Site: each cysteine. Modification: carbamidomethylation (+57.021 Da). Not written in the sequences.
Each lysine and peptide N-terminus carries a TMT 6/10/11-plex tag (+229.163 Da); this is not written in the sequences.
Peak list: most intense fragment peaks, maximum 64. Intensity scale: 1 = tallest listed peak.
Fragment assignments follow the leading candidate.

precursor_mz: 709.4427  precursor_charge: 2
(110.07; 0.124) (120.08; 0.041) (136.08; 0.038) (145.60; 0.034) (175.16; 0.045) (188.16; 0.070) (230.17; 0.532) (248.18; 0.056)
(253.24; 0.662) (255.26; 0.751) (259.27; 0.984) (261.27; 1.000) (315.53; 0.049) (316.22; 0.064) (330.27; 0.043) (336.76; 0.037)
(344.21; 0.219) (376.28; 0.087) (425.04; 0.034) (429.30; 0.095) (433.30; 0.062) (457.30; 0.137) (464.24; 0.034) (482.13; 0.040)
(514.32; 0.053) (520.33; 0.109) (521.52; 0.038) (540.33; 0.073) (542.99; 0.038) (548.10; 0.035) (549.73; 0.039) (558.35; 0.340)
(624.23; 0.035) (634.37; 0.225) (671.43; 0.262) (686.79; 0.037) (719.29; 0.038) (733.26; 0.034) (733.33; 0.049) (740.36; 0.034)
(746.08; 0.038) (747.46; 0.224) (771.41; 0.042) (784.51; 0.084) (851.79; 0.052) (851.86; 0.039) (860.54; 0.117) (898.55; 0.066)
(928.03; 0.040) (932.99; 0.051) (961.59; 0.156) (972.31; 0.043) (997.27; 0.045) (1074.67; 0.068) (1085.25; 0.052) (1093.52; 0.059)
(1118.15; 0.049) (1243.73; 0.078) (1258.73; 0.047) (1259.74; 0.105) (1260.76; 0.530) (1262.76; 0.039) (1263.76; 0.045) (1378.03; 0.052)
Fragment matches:
intact tag: 230.17
a1: 316.22
b1: 344.21
y1: 376.28
a2: 429.30
y2: 433.30
b2: 457.30
y3: 520.33
b3-H2O: 540.33
b3: 558.35
y4: 634.37
b4: 671.43
y5: 747.46
b5: 784.51
y6: 860.54
b6: 898.55
y7: 961.59
y8: 1074.67
Match: NLTIINSGK - 0.99
Modifications: only the fixed ones
From protein: Hydrocephalus-inducing protein (MGAL_10B001157, A0A8B6GDL3)
Protein positions: 1409-1417
Organism: Mytilus galloprovincialis
Observed mass: 1416.871 Da
Stretches of unproven order: none

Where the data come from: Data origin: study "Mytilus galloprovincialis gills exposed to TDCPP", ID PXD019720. Organism(s): Mytilus galloprovincialis. Conditions of this sample: run type: fraction series; material: gills; mixed conditions: control, solvent control (acetone) and TDCPP 10 µg/L at 7 and 28 days; extract: high pH reversed-phase peptide fraction; fraction: fraction 7. The peptides come from proteins digested with trypsin. Instrument = LTQ Orbitrap Elite.